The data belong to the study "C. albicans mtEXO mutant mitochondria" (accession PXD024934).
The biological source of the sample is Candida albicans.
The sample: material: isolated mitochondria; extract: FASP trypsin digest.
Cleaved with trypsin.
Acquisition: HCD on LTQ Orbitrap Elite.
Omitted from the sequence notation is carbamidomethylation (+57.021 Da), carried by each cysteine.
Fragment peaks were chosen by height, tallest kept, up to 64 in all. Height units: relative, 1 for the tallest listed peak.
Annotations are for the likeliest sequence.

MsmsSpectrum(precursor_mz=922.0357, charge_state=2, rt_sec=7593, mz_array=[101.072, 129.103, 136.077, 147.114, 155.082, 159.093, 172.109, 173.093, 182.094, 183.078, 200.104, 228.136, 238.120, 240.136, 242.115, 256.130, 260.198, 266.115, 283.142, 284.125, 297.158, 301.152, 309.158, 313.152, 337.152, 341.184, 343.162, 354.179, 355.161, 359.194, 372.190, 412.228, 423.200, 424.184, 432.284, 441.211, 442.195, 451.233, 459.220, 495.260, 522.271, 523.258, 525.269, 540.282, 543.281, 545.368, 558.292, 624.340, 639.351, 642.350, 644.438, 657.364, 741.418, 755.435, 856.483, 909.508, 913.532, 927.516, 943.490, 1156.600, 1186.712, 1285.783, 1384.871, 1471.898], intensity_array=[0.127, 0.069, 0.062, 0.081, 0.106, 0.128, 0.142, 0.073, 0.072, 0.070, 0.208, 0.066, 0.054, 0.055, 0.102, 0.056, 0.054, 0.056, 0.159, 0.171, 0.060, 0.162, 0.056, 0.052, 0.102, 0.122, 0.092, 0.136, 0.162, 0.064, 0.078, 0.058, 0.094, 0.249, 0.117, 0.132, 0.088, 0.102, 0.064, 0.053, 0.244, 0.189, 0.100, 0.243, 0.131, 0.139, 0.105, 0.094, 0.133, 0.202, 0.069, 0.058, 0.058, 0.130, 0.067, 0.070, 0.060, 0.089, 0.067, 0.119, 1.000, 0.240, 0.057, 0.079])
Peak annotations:
101.072 a1+
129.103 y1-H2O+
147.114 y1+
155.082 internal AT-H2O
172.109 a2+
173.093 internal AT
182.094 b2-H2O+
183.078 b2-NH3+
200.104 b2+
238.120 internal PSA-H2O
256.130 internal PSA
260.198 y2+
283.142 b3-H2O+
284.125 b3-NH3+
301.152 b3+
343.162 internal PSAS
354.179 b4-H2O+
355.161 b4-NH3+
359.194 internal TASV
372.190 b4+
432.284 y4+
441.211 b5-H2O+
442.195 b5-NH3+
459.220 b5+
540.282 b6-H2O+
543.281 internal PSASSL
545.368 y5+
558.292 b6+
639.351 b7-H2O+
644.438 y6+
657.364 b7+
1186.712 y12+
1285.783 y13+
Candidate peptides:
1) QATASVVPSASSLVITALK (confident)
Elemental formula: C81H143N21O27 | Theoretical neutral mass: 1842.0462 Da | Precursor error: +5.8 ppm | Intensity explained: 60% | Bonds covered: 11 of 18 | Neutral mass: 1842.057 Da